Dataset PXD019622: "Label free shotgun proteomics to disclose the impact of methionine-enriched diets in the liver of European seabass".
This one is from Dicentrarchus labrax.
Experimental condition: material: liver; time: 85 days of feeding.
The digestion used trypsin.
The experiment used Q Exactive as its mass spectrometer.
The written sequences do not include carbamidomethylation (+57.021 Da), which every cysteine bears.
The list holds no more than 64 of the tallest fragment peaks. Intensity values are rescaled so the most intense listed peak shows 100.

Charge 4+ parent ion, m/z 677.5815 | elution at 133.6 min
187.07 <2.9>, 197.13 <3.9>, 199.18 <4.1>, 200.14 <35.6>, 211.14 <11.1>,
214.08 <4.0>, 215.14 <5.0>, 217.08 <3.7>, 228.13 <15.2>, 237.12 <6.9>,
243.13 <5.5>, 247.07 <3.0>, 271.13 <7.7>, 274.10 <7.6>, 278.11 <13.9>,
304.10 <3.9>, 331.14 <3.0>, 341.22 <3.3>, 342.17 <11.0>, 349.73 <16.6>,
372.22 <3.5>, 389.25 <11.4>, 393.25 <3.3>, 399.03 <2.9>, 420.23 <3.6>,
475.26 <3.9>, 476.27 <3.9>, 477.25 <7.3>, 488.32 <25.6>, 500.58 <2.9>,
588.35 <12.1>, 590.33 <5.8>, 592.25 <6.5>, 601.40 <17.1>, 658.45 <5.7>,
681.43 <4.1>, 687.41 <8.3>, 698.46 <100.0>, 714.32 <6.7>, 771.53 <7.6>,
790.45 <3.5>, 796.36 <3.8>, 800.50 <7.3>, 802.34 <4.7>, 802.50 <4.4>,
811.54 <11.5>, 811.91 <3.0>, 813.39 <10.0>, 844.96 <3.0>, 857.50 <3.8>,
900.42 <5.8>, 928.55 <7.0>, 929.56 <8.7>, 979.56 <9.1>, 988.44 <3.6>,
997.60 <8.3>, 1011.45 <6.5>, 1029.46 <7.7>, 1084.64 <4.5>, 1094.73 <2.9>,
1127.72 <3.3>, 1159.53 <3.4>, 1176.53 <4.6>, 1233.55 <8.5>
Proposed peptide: NIFSHDVSEFGMDGSSGELPLVTIR (0.99)
Elemental formula: C118H183N31O40S; Calculated mass: 2706.2959 Da; Error: +0.4 ppm; Explained intensity: 65%; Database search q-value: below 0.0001
Peak identities:
187.07 <2.9> [internal-GE], 197.13 <3.9> [internal-TI-H2O], 199.18 <4.1> [n/a], 200.14 <35.6> [a2], 211.14 <11.1> [internal-LP],
214.08 <4.0> [n/a], 215.14 <5.0> [internal-TI], 217.08 <3.7> [internal-SE], 228.13 <15.2> [b2], 237.12 <6.9> [n/a],
243.13 <5.5> [internal-EL], 247.07 <3.0> [internal-MD], 271.13 <7.7> [n/a], 274.10 <7.6> [internal-SGE], 278.11 <13.9> [n/a],
304.10 <3.9> [internal-GMD], 331.14 <3.0> [n/a], 341.22 <3.3> [y6-NH3++], 342.17 <11.0> [n/a], 349.73 <16.6> [y6++],
372.22 <3.5> [y3-NH3], 389.25 <11.4> [y3], 393.25 <3.3> [n/a], 399.03 <2.9> [n/a], 420.23 <3.6> [n/a],
475.26 <3.9> [n/a], 476.27 <3.9> [n/a], 477.25 <7.3> [n/a], 488.32 <25.6> [y4], 500.58 <2.9> [n/a],
588.35 <12.1> [n/a], 590.33 <5.8> [n/a], 592.25 <6.5> [n/a], 601.40 <17.1> [y5], 658.45 <5.7> [n/a],
681.43 <4.1> [y6-NH3], 687.41 <8.3> [n/a], 698.46 <100.0> [y6], 714.32 <6.7> [b6], 771.53 <7.6> [n/a],
790.45 <3.5> [n/a], 796.36 <3.8> [b7-NH3], 800.50 <7.3> [n/a], 802.34 <4.7> [n/a], 802.50 <4.4> [n/a],
811.54 <11.5> [y7], 811.91 <3.0> [n/a], 813.39 <10.0> [b7], 844.96 <3.0> [n/a], 857.50 <3.8> [n/a],
900.42 <5.8> [b8], 928.55 <7.0> [n/a], 929.56 <8.7> [n/a], 979.56 <9.1> [n/a], 988.44 <3.6> [n/a],
997.60 <8.3> [y9], 1011.45 <6.5> [b9-H2O], 1029.46 <7.7> [b9], 1084.64 <4.5> [y10], 1094.73 <2.9> [n/a],
1127.72 <3.3> [n/a], 1159.53 <3.4> [n/a], 1176.53 <4.6> [b10], 1233.55 <8.5> [b11]